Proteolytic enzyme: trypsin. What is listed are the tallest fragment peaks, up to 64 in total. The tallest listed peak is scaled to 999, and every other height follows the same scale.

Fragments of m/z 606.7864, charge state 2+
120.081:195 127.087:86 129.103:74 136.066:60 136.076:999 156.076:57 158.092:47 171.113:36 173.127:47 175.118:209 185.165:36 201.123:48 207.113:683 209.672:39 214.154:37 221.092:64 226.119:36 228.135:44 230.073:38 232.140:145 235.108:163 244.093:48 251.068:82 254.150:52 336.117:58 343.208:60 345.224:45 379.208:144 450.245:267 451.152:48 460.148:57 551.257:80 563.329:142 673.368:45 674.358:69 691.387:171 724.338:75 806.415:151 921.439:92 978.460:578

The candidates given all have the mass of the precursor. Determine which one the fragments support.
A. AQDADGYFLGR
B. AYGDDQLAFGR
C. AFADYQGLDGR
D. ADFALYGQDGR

B

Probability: 99%
Matched peaks: 175.118 y1 | 232.140 y2 | 379.208 y3 | 450.245 y4 | 563.329 y5 | 691.387 y6 | 806.415 y7 | 921.439 y8 | 978.460 y9 | 235.108 b2 | 158.092 y1-NH3 | 674.358 y6-NH3 | 207.113 a2 | 221.092 internal YG | 244.093 internal DQ | 336.117 internal YGD | 120.081 Imm-F | 136.076 Imm-Y